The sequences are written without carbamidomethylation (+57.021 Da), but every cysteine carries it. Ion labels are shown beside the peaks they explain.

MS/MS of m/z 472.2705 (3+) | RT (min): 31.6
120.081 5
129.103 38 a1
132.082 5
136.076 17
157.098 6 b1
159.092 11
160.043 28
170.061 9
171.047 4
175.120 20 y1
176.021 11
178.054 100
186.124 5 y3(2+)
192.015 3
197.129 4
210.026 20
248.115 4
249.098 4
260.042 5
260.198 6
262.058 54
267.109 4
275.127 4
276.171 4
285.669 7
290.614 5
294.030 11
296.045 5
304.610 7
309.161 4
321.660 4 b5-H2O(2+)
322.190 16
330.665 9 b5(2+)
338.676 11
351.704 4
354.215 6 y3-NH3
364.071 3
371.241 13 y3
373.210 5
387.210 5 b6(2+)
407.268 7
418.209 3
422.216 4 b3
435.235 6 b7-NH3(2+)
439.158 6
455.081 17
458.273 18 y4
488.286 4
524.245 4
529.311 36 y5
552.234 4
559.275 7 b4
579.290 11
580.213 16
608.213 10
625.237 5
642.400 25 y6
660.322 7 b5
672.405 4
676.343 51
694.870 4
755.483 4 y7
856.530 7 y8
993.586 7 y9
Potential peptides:
- [Carbamyl]-IQHHTLLASPVR 0.80
Precursor neutral mass: 1413.790 Da

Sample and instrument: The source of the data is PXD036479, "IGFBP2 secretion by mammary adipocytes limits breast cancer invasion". Biological source: Homo sapiens. The digest was prepared with trypsin. Spectra were recorded on Q Exactive HF using HCD fragmentation.